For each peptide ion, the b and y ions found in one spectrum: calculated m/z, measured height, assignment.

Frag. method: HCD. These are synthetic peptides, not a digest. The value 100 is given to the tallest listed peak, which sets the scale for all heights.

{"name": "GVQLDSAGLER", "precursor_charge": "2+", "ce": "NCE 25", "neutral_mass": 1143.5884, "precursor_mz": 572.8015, "peak_list": [[157.0972, 38, "b2"], [175.1190, 6, "y1"], [285.1557, 100, "b3"], [304.1616, 12, "y2"], [316.6718, 1, "y6^2"], [374.1852, 3, "y7^2"], [398.2398, 15, "b4"], [417.2456, 5, "y3"], [430.7273, 1, "y8^2"], [474.2671, 43, "y4"], [494.7565, 61, "y9^2"], [513.2667, 7, "b5"], [544.2908, 2, "y10^2"], [545.3042, 21, "y5"], [600.2988, 4, "b6"], [632.3362, 38, "y6"], [671.3359, 4, "b7"], [728.3574, 1, "b8"], [747.3632, 77, "y7"], [841.4414, 1, "b9"], [860.4472, 67, "y8"], [970.4840, 2, "b10"], [988.5058, 17, "y9"]]}

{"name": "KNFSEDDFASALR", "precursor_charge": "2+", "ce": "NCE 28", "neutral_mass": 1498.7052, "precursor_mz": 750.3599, "peak_list": [[175.1190, 100, "y1"], [243.1452, 33, "b2"], [288.2030, 18, "y2"], [359.2401, 19, "y3"], [390.2060, 30, "y7^2"], [390.2136, 30, "b3"], [446.2722, 23, "y4"], [477.2456, 19, "b4"], [517.3093, 15, "y5"], [606.2882, 19, "b5"], [664.3777, 63, "y6"], [721.3151, 12, "b6"], [779.4046, 52, "y7"], [836.3421, 22, "b7"], [894.4316, 47, "y8"], [1023.4742, 42, "y9"], [1110.5062, 96, "y10"], [1257.5746, 92, "y11"], [1371.6176, 96, "y12"]]}

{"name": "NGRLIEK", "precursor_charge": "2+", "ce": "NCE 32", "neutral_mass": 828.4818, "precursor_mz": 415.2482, "peak_list": [[147.1128, 64, "y1"], [172.0717, 2, "b2"], [221.1321, 3, "b4^2"], [276.1554, 18, "y2"], [328.1728, 26, "b3"], [329.7159, 1, "y5^2"], [342.1954, 1, "b6^2"], [358.2267, 9, "y6^2"], [389.2395, 4, "y3"], [441.2568, 43, "b4"], [502.3235, 5, "y4"], [554.3409, 73, "b5"], [658.4246, 3, "y5"], [683.3835, 100, "b6"], [715.4461, 13, "y6"]]}

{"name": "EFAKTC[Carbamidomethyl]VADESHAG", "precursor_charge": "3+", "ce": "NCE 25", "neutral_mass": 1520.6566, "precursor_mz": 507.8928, "peak_list": [[147.0764, 2, "y2"], [277.1183, 4, "b2"], [284.1353, 8, "y3"], [308.1221, 10, "y6^2"], [343.6407, 15, "y7^2"], [371.1674, 15, "y4"], [393.1748, 4, "y8^2"], [418.7022, 2, "b7^2"], [473.1902, 3, "y9^2"], [476.2504, 1, "b4"], [500.2100, 25, "y5"], [523.7140, 7, "y10^2"], [587.7615, 13, "y11^2"], [615.2369, 100, "y6"], [623.2800, 47, "y12^2"], [686.2740, 92, "y7"], [696.8143, 7, "y13^2"], [737.3287, 3, "b6"], [785.3424, 10, "y8"], [836.3971, 2, "b7"], [1046.4208, 2, "y10"]]}

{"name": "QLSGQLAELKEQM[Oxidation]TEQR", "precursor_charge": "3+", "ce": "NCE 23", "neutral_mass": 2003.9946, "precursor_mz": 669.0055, "peak_list": [[175.1190, 1, "y1"], [242.1499, 22, "b2"], [303.1775, 6, "y2"], [329.1819, 3, "b3"], [340.6552, 1, "y5^2"], [386.2034, 11, "b4"], [404.6845, 1, "y6^2"], [432.2201, 1, "y3"], [514.2620, 1, "b5"], [533.2533, 17, "y8^2"], [589.7953, 23, "y9^2"], [627.3461, 1, "b6"], [654.3167, 36, "y10^2"], [680.3032, 6, "y5"], [689.8352, 90, "y11^2"], [746.3772, 65, "y12^2"], [808.3618, 3, "y6"], [810.4065, 12, "y13^2"], [838.9172, 19, "y14^2"], [882.4332, 100, "y15^2"], [937.4044, 6, "y7"], [938.9753, 6, "y16^2"]]}

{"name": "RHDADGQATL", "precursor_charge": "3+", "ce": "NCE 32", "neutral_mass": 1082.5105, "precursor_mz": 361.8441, "peak_list": [[132.1019, 81, "y1"], [147.5873, 14, "b2^2"], [205.1008, 56, "b3^2"], [233.1496, 17, "y2"], [240.6193, 31, "b4^2"], [294.1673, 31, "b2"], [298.1328, 97, "b5^2"], [326.6435, 78, "b6^2"], [390.6728, 45, "b7^2"], [409.1942, 67, "b3"], [480.2314, 31, "b4"], [595.2583, 84, "b5"], [652.2798, 100, "b6"], [780.3383, 63, "b7"]]}

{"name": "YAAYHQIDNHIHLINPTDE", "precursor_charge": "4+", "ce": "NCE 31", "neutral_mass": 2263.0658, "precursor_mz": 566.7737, "peak_list": [[148.0604, 83, "y1"], [235.1077, 35, "b2"], [263.0874, 100, "y2"], [306.1448, 16, "b3"], [364.1351, 4, "y3"], [461.1878, 15, "y4"], [488.5653, 15, "b12^3"], [526.2600, 15, "b13^3"], [563.9547, 5, "b14^3"], [601.9691, 58, "b15^3"], [606.2671, 11, "b5"], [607.2729, 22, "b10^2"], [634.3199, 8, "b16^3"], [663.8149, 13, "b11^2"], [732.3444, 93, "b12^2"], [734.3256, 7, "b6"], [788.8864, 73, "b13^2"], [845.4285, 31, "b14^2"], [847.4097, 6, "b7"], [902.4499, 89, "b15^2"], [962.4366, 14, "b8"], [1076.4796, 4, "b9"], [1213.5385, 8, "b10"], [1326.6226, 14, "b11"]]}

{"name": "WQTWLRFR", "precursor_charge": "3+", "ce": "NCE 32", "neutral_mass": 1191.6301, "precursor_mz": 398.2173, "peak_list": [[175.1190, 47, "y1"], [239.6479, 7, "y3^2"], [296.1899, 19, "y4^2"], [322.1874, 32, "y2"], [389.2296, 23, "y5^2"], [439.7534, 74, "y6^2"], [478.2885, 3, "y3"], [503.7827, 100, "y7^2"], [509.7665, 2, "b7^2"], [591.3726, 6, "y4"], [777.4518, 5, "y5"]]}

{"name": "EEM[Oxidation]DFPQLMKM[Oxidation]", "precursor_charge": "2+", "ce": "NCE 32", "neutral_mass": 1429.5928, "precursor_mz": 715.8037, "peak_list": [[166.0532, 15, "y1"], [259.0925, 12, "b2"], [294.1482, 8, "y2"], [425.1887, 26, "y3"], [521.1548, 5, "b4"], [538.2728, 20, "y4"], [666.3314, 6, "y5"], [668.2232, 6, "b5"], [763.3841, 100, "y6"], [910.4525, 11, "y7"], [1025.4795, 9, "y8"]]}

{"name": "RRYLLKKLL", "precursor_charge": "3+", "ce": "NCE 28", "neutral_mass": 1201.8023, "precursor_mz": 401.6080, "peak_list": [[132.1019, 49, "y1"], [157.1084, 4, "b2^2"], [245.1860, 9, "y2"], [351.7241, 17, "b5^2"], [415.7716, 24, "b6^2"], [479.8191, 100, "b7^2"], [536.3611, 38, "b8^2"], [702.4410, 18, "b5"], [830.5359, 3, "b6"]]}